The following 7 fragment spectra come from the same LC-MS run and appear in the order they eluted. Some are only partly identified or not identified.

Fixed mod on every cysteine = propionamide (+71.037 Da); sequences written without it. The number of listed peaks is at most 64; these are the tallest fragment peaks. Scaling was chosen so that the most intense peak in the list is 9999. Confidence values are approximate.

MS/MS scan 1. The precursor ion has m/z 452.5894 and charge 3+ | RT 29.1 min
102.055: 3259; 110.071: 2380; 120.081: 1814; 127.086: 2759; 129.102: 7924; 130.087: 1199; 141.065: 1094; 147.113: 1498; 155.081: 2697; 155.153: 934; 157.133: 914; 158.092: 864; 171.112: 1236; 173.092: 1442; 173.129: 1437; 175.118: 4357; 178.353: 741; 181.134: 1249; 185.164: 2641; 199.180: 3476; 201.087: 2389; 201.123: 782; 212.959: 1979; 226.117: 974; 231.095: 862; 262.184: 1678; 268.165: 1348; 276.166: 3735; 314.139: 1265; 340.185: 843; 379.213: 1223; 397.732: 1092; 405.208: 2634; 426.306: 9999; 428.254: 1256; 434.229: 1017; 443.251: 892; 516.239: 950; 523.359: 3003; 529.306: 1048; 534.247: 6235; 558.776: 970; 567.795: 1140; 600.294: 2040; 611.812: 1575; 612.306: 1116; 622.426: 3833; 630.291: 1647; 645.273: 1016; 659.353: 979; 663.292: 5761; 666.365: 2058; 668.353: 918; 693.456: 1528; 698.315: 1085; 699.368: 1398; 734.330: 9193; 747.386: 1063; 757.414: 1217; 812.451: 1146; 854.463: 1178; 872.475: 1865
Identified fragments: imm(E) at 102.06, y1-NH3 at 158.09, int VA at 171.11, int AE-CO at 173.09, y1 at 175.12, int AE at 201.09, int ET at 231.10, b5(2+) at 262.18, int APV at 268.17, y2 at 276.17, y3 at 405.21, b4 at 426.31, y4-H2O at 516.24, b5 at 523.36, y4 at 534.25, b6 at 622.43, y5 at 663.29, y6 at 734.33
Proposed peptide: KLIAPVAEEETR (very high, 99%)
Modifications: none
Precursor neutral mass: 1354.746 Da
Specificity: one end was not made by the enzyme

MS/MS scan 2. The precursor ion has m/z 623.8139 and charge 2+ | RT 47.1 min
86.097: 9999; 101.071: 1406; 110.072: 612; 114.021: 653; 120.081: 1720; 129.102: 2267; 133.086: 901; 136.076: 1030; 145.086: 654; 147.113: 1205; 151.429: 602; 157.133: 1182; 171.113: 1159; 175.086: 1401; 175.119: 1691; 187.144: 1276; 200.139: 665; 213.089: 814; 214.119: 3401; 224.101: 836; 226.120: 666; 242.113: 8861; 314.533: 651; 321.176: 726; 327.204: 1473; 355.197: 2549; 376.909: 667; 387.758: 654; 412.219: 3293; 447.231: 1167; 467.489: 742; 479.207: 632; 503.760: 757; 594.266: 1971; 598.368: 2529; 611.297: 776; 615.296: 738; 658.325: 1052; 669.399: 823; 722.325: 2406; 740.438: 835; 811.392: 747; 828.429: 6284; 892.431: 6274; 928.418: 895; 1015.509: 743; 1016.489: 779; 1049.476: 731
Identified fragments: imm(L/I) at 86.10, imm(Q) at 101.07, int IG at 171.11, y1 at 175.12, a2 at 214.12, b2-H2O at 224.10, b2 at 242.11, a3 at 327.20, b3 at 355.20, b4 at 412.22, y4 at 447.23, y5 at 594.27, precursor-NH3(2+) at 615.30, y6-CH4SO at 658.33, y6 at 722.33, y8-CH4SO at 828.43, y8 at 892.43
Proposed peptide: [Formyl]-NVIGLQM[Oxidation]GTNR (high, 85%)
Modifications: formylation on the N-terminus and oxidation on M7
Precursor neutral mass: 1245.613 Da

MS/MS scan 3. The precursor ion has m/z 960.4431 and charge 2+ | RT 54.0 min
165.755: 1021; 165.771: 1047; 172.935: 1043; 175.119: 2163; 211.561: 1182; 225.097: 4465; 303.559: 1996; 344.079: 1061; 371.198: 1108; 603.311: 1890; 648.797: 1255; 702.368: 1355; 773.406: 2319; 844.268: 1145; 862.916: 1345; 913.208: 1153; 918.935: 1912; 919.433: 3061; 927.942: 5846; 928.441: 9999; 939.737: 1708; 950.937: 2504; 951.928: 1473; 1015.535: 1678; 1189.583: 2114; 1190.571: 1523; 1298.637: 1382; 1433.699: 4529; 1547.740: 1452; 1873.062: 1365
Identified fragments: y1 at 175.12, b2 at 225.10, y5 at 603.31, y6 at 702.37, y7 at 773.41, precursor-CH4SO(2+) at 927.94, precursor-CH4SO(2+) 13C at 928.44, precursor-H2O(2+) at 950.94, y9 at 1015.54, y10 at 1189.58, y12 at 1433.70, y13 at 1547.74
Proposed peptide: HSM[Oxidation]NPFCEIAVEEAVR isolated at M+1 (very high, 99%)
Modifications: oxidation on M3
Precursor neutral mass: 1918.872 Da (M+1 peak)

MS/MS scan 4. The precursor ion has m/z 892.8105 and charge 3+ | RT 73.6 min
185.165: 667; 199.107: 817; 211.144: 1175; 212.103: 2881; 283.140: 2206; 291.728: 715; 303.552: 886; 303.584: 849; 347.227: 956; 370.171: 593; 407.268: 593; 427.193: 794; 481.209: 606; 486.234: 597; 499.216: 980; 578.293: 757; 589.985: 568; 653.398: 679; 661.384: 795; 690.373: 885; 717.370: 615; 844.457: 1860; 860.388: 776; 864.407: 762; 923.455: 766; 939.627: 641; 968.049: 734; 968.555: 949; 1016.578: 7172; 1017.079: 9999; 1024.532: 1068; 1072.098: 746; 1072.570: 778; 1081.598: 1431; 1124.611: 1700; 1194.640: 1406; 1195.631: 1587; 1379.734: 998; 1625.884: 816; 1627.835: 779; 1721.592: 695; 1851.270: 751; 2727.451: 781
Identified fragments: int PNA at 283.14, y3 at 347.23, int SPNA at 370.17, b5 at 427.19, int PNASE at 499.22, int PPLVFV at 653.40, y7 at 661.38, y14(2+) at 690.37, y19(2+) at 968.05, y19(2+) 13C at 968.56, y20(2+) at 1016.58, y20(2+) 13C at 1017.08, y10 at 1024.53, y21-H2O(2+) at 1072.10, y21-NH3(2+) at 1072.57, y22(2+) at 1124.61, y12 at 1194.64, y14 at 1379.73, y16 at 1625.88
Proposed peptide: GSPNASEPPLVFVGKGITFDSGGISIK isolated at M+2 (high, 90%)
Modifications: none
Precursor neutral mass: 2675.410 Da (M+2 peak)

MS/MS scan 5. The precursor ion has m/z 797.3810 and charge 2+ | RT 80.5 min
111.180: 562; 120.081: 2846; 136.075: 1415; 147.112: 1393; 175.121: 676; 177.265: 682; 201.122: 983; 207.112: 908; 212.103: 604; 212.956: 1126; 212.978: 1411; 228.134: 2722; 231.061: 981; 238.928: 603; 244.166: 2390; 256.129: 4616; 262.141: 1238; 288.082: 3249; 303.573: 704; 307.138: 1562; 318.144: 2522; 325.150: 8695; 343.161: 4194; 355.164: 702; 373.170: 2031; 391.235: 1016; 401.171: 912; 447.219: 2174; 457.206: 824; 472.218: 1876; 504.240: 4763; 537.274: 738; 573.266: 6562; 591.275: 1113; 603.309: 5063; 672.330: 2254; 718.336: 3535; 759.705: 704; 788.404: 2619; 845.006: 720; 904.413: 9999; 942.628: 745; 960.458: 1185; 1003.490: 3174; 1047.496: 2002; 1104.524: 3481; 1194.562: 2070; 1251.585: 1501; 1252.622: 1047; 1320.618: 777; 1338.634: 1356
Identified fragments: imm(F) at 120.08, y1 at 147.11, int IS at 201.12, a2 at 228.13, b2 at 256.13, y2 at 262.14, b3-H2O at 325.15, b3 at 343.16, y3-NH3 at 373.17, y4 at 447.22, b4-H2O at 472.22, y5 at 504.24, b5-H2O at 573.27, b5 at 591.28, y6 at 603.31, b6-H2O at 672.33, y7 at 718.34, y8 at 904.41, y9 at 1003.49, y10 at 1104.52, y11 at 1251.59, y12-H2O at 1320.62, y12 at 1338.63
Proposed peptide: [Formyl]-NISFTVWDVGGQDK (high, 90%)
Modifications: formylation on the N-terminus
Precursor neutral mass: 1592.747 Da

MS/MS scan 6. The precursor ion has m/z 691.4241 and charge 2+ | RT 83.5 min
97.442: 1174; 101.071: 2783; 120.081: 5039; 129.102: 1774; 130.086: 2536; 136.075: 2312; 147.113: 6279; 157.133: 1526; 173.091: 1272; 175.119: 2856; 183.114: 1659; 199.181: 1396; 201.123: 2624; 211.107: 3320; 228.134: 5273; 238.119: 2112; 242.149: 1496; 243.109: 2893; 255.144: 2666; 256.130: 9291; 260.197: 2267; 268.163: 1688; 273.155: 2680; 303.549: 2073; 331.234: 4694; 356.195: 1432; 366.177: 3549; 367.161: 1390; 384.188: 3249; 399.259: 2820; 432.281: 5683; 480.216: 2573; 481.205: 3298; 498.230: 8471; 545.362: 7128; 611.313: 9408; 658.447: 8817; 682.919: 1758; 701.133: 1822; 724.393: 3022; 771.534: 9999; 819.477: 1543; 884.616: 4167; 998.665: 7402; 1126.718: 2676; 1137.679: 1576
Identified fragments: imm(Q) at 101.07, y1-H2O at 129.10, y1-NH3 at 130.09, y1 at 147.11, int TA at 173.09, a2 at 228.13, b2-H2O at 238.12, int LQ at 242.15, int QN at 243.11, b2 at 256.13, y2 at 260.20, y3 at 331.23, a3 at 356.20, b3-H2O at 366.18, b3-NH3 at 367.16, b3 at 384.19, int ILTA at 399.26, y4 at 432.28, b4-H2O at 480.22, b4-NH3 at 481.21, b4 at 498.23, y5 at 545.36, b5 at 611.31, y6 at 658.45, b6 at 724.39, y7 at 771.53, b7-H2O at 819.48, y8 at 884.62, y9 at 998.67, y10 at 1126.72
Proposed peptide: [Formyl]-NLQNLLILTAIK (low, 55%)
Precursor neutral mass: 1380.834 Da

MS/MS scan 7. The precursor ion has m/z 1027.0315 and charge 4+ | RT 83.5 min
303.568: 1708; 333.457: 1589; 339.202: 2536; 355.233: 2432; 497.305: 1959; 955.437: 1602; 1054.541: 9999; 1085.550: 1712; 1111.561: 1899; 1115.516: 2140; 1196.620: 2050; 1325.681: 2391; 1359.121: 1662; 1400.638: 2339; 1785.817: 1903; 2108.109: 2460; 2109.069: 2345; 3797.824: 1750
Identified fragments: int PLQ at 339.20, b3 at 355.23, b5 at 497.31, y17(2+) at 1054.54, y8 at 1085.55, b10 at 1115.52, y23(2+) at 1325.68, y10 at 1400.64, y17 at 2108.11
Proposed peptide: LQIAACSNQDPLQGTTGLIPLLGIDVWEHAYYLQYK isolated at M+2 (low, 60%)
Precursor neutral mass: 4104.097 Da (M+2 peak)

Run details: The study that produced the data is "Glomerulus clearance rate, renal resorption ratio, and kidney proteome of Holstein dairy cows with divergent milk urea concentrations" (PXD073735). The sample is from Bos taurus. The sample: strain: German Holstein; material: kidney cortex and medulla; medium: total mixed ration, 15% crude protein. Digestion protease: trypsin. The instrument was Q Exactive HF.